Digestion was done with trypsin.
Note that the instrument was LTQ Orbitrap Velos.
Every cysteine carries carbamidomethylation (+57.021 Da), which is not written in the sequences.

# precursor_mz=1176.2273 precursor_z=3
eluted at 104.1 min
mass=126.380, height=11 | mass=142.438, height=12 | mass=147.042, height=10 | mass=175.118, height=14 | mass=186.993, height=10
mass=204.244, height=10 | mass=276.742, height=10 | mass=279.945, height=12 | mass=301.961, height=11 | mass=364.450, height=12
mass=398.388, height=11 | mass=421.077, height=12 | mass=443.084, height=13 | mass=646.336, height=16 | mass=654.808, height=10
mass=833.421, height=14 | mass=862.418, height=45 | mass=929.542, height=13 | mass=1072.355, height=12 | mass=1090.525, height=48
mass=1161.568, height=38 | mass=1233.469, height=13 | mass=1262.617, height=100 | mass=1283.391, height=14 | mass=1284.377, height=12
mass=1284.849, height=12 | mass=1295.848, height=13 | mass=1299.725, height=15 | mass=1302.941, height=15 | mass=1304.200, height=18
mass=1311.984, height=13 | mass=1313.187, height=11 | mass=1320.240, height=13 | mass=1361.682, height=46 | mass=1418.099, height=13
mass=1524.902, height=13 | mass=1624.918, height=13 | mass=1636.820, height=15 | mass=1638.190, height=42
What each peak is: 175.118 = y1 +R; 862.418 = y8; 1090.525 = y10 +N[Deamidated]I; 1161.568 = y11 +A; 1262.617 = y12 +T; 1361.682 = y13 +V
Matches:
1. GFEESEPVSGSFTTALDGPSGLVTAN[Deamidated]ITDSEALAR	low
Observed mass: 3525.660 Da